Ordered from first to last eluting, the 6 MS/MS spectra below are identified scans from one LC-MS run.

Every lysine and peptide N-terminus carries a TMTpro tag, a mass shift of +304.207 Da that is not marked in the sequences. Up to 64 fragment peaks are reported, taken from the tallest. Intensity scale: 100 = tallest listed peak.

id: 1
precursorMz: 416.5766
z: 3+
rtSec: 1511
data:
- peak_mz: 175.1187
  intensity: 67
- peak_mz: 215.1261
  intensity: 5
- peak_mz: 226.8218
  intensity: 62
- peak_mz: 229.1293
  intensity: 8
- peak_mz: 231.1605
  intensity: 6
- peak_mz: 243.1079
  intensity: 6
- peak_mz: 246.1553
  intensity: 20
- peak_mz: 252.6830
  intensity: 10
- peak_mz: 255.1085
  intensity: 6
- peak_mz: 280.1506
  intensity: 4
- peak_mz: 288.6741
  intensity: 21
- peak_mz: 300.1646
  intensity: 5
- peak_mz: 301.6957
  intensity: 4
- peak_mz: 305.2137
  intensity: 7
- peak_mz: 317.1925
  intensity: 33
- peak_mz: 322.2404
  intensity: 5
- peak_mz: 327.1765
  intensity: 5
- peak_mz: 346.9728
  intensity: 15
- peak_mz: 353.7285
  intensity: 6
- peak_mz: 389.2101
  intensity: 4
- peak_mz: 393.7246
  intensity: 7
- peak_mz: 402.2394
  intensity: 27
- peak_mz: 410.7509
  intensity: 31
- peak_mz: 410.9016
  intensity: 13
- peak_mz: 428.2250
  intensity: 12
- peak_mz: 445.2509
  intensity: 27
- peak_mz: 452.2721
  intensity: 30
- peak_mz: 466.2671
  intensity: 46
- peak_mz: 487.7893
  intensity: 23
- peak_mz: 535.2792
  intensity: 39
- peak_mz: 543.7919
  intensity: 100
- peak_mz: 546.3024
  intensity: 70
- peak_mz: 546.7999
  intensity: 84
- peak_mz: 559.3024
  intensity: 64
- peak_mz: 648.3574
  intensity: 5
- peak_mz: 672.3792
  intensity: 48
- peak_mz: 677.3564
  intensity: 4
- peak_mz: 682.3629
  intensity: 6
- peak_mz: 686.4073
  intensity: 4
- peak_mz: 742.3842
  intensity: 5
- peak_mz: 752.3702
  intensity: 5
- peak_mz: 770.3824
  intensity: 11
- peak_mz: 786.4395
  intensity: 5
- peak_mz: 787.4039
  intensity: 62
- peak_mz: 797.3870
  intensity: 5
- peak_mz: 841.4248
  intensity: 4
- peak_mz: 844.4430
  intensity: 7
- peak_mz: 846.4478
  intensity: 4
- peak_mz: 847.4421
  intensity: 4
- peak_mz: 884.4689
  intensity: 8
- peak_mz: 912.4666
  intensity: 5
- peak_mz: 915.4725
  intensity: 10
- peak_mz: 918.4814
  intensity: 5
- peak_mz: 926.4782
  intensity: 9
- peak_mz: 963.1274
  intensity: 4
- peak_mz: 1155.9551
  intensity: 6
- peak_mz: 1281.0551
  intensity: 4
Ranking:
1. RDLNQAAR, probability 99%
Annotation:
* 175.1187 = y1
* 787.4039 = y7
* 672.3792 = y6
* 466.2671 = b5^2
* 317.1925 = y3
* 445.2509 = y4
* 402.2394 = b4^2
* 288.6741 = b2^2
* 246.1553 = y2
* 410.9016 = precursor-NH3^3
* 428.2250 = y4-NH3
* 770.3824 = y7-NH3
* 229.1293 = y2-NH3
* 305.2137 = whole tag
* 393.7246 = b4-NH3^2
* 243.1079 = int. NQ
* 231.1605 = b1^2
* 300.1646 = y3-NH3
* 786.4395 = b4-NH3
* 280.1506 = y5^2

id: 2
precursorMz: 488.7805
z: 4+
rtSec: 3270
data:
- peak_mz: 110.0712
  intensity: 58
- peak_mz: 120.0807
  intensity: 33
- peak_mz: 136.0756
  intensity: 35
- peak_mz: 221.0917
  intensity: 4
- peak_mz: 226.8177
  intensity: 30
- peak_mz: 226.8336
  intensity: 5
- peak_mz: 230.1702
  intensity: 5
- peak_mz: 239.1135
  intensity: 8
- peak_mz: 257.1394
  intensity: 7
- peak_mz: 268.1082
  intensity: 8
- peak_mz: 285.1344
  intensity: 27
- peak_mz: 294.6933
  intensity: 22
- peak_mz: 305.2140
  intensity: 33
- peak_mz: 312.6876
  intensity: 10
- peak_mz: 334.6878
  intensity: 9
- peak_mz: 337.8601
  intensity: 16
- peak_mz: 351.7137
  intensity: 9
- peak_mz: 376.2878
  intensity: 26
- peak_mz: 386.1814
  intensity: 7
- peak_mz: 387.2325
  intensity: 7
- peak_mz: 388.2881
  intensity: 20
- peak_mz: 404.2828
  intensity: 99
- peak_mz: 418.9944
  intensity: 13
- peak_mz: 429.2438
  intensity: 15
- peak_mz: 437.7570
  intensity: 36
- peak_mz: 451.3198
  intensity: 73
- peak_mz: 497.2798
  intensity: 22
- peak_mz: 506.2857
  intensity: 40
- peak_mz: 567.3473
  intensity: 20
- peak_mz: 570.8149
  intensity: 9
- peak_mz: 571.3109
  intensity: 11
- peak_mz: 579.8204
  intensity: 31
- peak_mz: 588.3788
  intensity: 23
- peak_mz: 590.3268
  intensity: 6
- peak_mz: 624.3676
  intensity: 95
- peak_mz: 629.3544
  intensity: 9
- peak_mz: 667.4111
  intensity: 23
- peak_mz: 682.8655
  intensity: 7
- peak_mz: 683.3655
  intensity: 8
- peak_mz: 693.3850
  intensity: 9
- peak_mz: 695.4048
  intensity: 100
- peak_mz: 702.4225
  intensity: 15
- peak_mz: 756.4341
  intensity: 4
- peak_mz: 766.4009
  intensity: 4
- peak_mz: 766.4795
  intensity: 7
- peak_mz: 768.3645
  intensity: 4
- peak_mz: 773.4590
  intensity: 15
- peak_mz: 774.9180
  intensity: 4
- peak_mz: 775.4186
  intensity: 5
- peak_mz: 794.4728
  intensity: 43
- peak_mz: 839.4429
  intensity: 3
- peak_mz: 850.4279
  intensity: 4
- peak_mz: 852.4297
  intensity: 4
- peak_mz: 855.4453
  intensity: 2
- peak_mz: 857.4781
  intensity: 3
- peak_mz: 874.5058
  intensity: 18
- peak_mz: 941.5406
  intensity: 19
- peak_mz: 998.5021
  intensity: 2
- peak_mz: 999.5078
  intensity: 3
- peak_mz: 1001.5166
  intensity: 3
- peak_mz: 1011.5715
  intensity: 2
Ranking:
1. VYGAVFHTANHK, probability 99%
Annotation:
* 695.4048 = b4
* 404.2828 = b1
* 624.3676 = b3
* 451.3198 = y1
* 110.0712 = Imm-H
* 794.4728 = b5
* 506.2857 = y6^2
* 437.7570 = y5^2
* 136.0756 = Imm-Y
* 305.2140 = whole tag
* 120.0807 = Imm-F
* 579.8204 = y7^2
* 285.1344 = int. FH
* 376.2878 = a1
* 667.4111 = a4
* 588.3788 = y2
* 294.6933 = y2^2
* 497.2798 = y6-H2O^2
* 567.3473 = b2
* 941.5406 = b6
* 874.5058 = y5
* 337.8601 = y6^3
* 773.4590 = y4
* 429.2438 = y5-NH3^2
* 702.4225 = y3
* 571.3109 = y7-NH3^2
* 351.7137 = y3^2
* 570.8149 = y7-H2O^2
* 629.3544 = y8^2
* 693.3850 = y10^2
* 239.1135 = int. HT
* 683.3655 = b10^2 iso1
* 386.1814 = int. FHT
* 257.1394 = int. FH-CO
* 682.8655 = b10^2
* 766.4795 = a5
* 387.2325 = y4^2
* 590.3268 = b8^2
* 775.4186 = y11^2 iso1
* 774.9180 = y11^2
* 221.0917 = int. YG
* 766.4009 = y11-NH3^2
* 756.4341 = y4-NH3
* 857.4781 = y5-NH3
* 1011.5715 = y6

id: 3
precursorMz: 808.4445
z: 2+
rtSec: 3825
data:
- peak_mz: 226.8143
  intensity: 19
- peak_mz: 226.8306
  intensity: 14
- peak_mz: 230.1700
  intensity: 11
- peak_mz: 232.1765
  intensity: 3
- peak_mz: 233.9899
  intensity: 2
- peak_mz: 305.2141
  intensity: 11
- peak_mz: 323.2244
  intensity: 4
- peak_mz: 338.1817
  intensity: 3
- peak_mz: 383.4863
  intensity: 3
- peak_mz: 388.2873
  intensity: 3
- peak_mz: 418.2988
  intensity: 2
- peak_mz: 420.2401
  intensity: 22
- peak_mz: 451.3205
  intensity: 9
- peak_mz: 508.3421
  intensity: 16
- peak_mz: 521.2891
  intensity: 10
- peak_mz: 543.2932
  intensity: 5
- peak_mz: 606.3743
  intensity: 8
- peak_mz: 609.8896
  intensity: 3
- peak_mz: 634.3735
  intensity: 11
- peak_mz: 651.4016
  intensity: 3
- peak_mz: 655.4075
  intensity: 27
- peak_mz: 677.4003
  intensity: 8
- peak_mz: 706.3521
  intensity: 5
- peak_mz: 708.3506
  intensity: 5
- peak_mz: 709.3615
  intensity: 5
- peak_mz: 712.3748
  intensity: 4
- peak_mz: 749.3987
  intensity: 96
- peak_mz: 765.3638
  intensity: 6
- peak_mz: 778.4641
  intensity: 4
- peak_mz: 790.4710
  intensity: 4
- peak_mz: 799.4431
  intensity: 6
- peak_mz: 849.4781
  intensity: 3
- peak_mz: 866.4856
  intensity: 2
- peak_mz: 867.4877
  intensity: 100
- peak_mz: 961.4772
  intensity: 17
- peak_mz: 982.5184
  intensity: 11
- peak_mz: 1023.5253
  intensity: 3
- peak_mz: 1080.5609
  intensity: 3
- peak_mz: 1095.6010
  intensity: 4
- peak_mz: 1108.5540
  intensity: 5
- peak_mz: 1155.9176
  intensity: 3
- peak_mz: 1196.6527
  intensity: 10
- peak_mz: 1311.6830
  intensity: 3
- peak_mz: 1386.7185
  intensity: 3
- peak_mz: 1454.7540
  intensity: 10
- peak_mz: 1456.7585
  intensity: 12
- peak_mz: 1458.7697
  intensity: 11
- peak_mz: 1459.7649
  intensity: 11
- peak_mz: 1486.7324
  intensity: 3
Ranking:
1. DTLDPDFGK, probability 99%
Annotation:
* 867.4877 = y5
* 749.3987 = b4
* 655.4075 = y3
* 420.2401 = b1
* 961.4772 = b6
* 508.3421 = y2
* 305.2141 = whole tag
* 982.5184 = y6
* 634.3735 = b3
* 1196.6527 = y8
* 521.2891 = b2
* 451.3205 = y1
* 606.3743 = a3
* 799.4431 = precursor-H2O^2
* 1108.5540 = b7
* 1095.6010 = y7
* 849.4781 = y5-H2O
* 1080.5609 = a7

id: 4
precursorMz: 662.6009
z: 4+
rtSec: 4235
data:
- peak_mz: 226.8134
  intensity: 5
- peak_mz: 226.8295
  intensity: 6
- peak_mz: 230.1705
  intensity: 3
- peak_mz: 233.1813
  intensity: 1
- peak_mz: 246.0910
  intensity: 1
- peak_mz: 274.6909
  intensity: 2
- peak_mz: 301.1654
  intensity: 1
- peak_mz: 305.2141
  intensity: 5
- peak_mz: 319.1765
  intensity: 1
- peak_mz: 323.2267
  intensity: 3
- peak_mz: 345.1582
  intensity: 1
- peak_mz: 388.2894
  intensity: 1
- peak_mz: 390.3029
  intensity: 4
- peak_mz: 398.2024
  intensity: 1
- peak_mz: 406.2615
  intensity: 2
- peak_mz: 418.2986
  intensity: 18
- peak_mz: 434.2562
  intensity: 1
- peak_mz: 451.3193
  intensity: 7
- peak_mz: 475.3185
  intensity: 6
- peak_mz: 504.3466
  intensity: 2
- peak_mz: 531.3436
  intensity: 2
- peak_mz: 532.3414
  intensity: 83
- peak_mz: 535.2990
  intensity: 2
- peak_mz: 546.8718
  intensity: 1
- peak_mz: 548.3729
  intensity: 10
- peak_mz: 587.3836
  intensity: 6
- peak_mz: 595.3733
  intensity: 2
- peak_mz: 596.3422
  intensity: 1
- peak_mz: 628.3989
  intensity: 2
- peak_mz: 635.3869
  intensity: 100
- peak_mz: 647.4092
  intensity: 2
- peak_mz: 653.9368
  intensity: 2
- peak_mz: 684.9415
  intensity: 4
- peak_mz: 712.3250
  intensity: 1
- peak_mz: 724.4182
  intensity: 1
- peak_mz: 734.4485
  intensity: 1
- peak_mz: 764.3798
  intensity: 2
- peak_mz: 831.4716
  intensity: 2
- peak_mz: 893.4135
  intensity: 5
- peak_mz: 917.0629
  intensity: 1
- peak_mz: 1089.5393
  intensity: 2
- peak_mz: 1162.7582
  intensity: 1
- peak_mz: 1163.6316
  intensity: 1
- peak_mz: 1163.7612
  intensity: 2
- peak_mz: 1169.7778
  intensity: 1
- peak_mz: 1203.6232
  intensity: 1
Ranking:
1. ESENEPVIPSNVEGQWPK, probability 90%
Annotation:
* 548.3729 = y2
* 451.3193 = y1
* 893.4135 = b5
* 305.2141 = whole tag
* 274.6909 = y2^2
* 1089.5393 = b7
* 764.3798 = b4
* 406.2615 = a1
* 531.3436 = y2-NH3
* 434.2562 = b1
* 734.4485 = y3

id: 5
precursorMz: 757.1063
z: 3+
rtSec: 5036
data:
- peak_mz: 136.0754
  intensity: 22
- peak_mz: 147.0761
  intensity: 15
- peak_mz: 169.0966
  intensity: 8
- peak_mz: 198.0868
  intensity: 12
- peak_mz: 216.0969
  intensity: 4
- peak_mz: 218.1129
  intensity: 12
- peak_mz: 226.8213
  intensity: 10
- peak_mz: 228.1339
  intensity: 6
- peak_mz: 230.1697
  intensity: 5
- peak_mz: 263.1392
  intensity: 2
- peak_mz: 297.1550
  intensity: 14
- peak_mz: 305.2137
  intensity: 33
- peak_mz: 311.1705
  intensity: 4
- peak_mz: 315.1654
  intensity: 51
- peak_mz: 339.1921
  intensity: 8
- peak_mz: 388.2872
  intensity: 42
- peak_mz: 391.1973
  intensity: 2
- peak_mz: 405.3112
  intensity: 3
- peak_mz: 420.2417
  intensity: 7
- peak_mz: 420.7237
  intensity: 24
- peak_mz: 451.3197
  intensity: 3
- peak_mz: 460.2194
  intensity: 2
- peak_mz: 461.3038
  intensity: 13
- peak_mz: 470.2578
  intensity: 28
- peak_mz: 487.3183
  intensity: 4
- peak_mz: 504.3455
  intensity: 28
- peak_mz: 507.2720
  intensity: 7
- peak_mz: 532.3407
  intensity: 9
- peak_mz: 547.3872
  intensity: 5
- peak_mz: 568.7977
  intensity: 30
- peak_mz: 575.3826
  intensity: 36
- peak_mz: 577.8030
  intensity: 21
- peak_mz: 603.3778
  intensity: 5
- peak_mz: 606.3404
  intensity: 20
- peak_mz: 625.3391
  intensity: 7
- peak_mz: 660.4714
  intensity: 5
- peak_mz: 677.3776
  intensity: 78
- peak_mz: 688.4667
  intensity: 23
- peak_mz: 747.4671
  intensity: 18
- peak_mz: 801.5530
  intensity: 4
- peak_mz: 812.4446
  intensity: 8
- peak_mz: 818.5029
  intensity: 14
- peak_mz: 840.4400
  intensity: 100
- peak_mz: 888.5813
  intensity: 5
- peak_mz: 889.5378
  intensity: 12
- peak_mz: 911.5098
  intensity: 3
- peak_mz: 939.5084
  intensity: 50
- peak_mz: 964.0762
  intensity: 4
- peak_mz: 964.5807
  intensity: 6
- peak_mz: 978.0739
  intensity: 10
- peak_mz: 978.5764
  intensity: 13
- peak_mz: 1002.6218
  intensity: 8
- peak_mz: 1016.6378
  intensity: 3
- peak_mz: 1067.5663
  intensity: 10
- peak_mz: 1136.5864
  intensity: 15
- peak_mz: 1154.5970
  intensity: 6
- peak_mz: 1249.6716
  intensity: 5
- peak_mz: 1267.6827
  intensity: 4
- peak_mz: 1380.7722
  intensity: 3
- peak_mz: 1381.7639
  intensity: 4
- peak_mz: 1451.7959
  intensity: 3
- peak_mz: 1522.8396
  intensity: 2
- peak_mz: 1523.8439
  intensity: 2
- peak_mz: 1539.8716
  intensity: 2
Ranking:
1. DSVAYVQSLLAAKPAQ, probability 99%
Annotation:
* 840.4400 = b5
* 677.3776 = b4
* 315.1654 = y3
* 939.5084 = b6
* 575.3826 = int. AAK
* 305.2137 = whole tag
* 504.3455 = int. AK
* 688.4667 = int. LAAK
* 136.0754 = Imm-Y
* 606.3404 = b3
* 747.4671 = y4
* 147.0761 = y1
* 1136.5864 = b8-H2O
* 297.1550 = y3-H2O
* 818.5029 = y5
* 978.5764 = b13^2 iso1
* 889.5378 = y6
* 198.0868 = int. QS-H2O
* 218.1129 = y2
* 1067.5663 = b7
* 978.0739 = b13^2
* 812.4446 = a5
* 1002.6218 = y7
* 169.0966 = int. PA
* 420.2417 = b1
* 507.2720 = b2
* 1154.5970 = b8
* 228.1339 = int. VQ
* 1249.6716 = b9-H2O
* 216.0969 = int. QS
* 1381.7639 = b10 iso1
* 1267.6827 = b9
* 1451.7959 = b11
* 1380.7722 = b10
* 911.5098 = a6
* 263.1392 = int. YV
* 391.1973 = int. YVQ
* 1523.8439 = b12 iso1
* 1522.8396 = b12

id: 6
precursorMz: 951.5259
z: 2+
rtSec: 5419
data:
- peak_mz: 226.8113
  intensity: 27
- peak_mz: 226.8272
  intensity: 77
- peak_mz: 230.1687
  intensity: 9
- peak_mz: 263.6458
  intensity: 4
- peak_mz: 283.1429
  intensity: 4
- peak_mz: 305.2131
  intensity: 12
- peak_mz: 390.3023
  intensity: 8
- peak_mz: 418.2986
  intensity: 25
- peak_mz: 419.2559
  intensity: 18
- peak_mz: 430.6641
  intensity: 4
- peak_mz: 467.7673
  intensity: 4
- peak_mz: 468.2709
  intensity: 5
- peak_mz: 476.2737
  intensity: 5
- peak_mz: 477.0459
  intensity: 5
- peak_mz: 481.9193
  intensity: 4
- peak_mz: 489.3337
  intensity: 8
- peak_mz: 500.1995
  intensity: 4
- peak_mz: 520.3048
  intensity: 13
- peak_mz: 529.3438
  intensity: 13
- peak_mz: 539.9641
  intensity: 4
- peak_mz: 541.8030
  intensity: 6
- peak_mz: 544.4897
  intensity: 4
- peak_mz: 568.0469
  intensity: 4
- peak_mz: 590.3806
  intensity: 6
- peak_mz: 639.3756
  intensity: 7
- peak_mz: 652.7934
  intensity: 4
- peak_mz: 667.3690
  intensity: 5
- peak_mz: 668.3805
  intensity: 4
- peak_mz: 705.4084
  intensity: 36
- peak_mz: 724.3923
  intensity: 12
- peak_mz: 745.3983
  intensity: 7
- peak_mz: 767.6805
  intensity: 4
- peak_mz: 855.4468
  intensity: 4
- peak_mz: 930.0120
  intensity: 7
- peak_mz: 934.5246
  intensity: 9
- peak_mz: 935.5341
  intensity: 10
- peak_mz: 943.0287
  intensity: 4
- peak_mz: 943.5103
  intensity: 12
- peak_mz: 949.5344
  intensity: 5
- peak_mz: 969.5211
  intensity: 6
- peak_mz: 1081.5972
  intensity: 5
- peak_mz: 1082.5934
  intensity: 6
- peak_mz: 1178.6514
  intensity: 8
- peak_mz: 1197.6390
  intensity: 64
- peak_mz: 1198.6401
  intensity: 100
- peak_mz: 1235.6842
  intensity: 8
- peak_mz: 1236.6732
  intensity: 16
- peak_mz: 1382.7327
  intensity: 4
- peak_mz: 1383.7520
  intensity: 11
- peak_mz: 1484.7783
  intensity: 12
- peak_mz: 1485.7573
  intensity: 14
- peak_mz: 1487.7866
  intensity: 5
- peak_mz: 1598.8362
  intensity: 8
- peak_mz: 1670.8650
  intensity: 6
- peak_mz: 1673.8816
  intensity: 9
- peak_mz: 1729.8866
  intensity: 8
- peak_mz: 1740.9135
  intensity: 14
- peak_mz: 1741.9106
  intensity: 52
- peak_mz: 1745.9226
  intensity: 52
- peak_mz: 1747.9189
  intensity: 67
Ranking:
1. NTFGPIFYELIQR, probability 90%
Annotation:
* 419.2559 = b1
* 520.3048 = b2
* 529.3438 = y4
* 724.3923 = b4
* 305.2131 = whole tag
* 935.5341 = b6 iso1
* 934.5246 = b6
* 1235.6842 = y10
* 1178.6514 = y9
* 639.3756 = a3
* 1082.5934 = b7 iso1
* 1081.5972 = b7
* 667.3690 = b3
* 1382.7327 = y11
Probable co-eluting peptide: IATDPFVGNLTFFR (2+), giving b2 489.3337, b3 590.3806, b4 705.4084, b6 949.5344, y10 1197.6390

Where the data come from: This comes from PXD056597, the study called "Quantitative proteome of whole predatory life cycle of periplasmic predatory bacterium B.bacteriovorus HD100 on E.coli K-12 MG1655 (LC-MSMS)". Derived from Bdellovibrio bacteriovorus HD100. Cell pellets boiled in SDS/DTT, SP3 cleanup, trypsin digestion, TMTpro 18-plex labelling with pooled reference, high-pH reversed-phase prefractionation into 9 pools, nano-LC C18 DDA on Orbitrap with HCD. Sample conditions: strain: HD100 and K-12 MG1655; material: cell pellet; genotype: wild type; medium: Ca/HEPES buffer. The sample was digested using trypsin. Note that the instrument was Orbitrap Fusion Lumos.